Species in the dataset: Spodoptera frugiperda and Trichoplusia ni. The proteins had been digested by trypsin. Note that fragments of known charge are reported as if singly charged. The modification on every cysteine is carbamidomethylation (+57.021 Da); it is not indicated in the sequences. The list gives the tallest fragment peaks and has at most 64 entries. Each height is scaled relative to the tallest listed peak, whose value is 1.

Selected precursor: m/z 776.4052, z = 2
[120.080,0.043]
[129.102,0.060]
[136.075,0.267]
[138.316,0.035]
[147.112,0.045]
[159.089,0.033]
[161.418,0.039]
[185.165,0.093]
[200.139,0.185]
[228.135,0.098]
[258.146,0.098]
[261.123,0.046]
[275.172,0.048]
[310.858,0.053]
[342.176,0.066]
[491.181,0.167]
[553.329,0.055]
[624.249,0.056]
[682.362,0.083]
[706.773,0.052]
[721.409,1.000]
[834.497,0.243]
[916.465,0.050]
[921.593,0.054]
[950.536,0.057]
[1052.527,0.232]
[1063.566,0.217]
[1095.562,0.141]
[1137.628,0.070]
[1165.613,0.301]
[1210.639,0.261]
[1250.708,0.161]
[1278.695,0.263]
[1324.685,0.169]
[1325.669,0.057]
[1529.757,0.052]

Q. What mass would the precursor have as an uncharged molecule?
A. The neutral mass is 1550.796 Da, from (m/z − 1.00728) × 2.

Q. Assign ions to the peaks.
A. 120.080 immonium F | 200.139 a2 | 228.135 b2 | 342.176 b3 | 553.329 y4 | 721.409 y6 | 834.497 y7 | 1063.566 y9 | 1210.639 y10 | 1324.685 y11

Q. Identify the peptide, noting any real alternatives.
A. NLNFNDIPAHLQR
Confidence: very strong

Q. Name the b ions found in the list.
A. b2 and b3.

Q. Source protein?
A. Histone-lysine N-methyltransferase PRDM9-like (LOC113499065, A0A7E5W3M4, Trichoplusia ni), residues 83 to 95.

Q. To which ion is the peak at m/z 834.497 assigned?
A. m/z: 834.497 | Ion: y7 | Description: the last 7 residues (IPAHLQR), charge 1+